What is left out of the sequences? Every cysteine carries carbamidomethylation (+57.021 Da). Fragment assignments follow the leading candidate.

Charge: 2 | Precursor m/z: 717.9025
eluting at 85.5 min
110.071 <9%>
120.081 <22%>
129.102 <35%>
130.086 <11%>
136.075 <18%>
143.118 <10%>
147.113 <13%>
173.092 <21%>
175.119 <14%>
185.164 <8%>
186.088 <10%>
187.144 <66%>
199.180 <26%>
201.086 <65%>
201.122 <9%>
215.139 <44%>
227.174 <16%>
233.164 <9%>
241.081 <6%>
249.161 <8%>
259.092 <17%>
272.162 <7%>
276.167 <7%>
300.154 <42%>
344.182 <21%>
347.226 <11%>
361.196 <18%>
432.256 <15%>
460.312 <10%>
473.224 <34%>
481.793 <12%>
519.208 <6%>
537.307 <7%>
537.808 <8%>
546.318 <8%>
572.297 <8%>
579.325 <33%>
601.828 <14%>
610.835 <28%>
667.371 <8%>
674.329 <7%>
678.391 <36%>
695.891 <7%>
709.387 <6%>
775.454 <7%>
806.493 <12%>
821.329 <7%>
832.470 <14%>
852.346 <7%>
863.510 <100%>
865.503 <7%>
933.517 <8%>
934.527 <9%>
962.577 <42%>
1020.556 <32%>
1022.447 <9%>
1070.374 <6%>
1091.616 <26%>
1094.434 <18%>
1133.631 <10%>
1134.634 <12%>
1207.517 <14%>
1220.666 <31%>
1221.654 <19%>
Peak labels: {"imm. F": 120.08, "y_1": 175.12, "a_2": 187.14, "internal VT": 201.12, "b_2": 215.14, "internal EE-H2O": 241.08, "internal EE": 259.09, "y_2": 276.17, "b_3": 344.18, "y_4": 432.26, "b_4": 473.22, "y_9(2+)": 481.79, "y_10-H2O(2+)": 537.31, "y_10-H2O(2+) M+1": 537.81, "y_10(2+)": 546.32, "b_5": 572.30, "y_5": 579.33, "y_11-H2O(2+)": 601.83, "y_11(2+)": 610.84, "y_12(2+)": 667.37, "y_6": 678.39, "p-NH3(2+)": 709.39, "y_7": 806.49, "y_8": 863.51, "y_9": 962.58, "y_10": 1091.62, "y_11": 1220.67}
Best match: TLEEVGKVFGVTR [99%]
Mods: none | Formula: C64H107N17O20 | Precursor error: +1.8 ppm | Bond coverage: 11 of 12 | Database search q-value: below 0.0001 | Organism: Bacillus atrophaeus | Stretches of unproven order: G10-V11

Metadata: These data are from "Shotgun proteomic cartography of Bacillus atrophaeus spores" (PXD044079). The sample derives from Bacillus atrophaeus ATCC 9372. Conditions of this sample: strain: ATCC 9372; material: spores; extract: SDS-PAGE single band, trypsin digest. Protein cleavage by trypsin. Run on Q Exactive HF.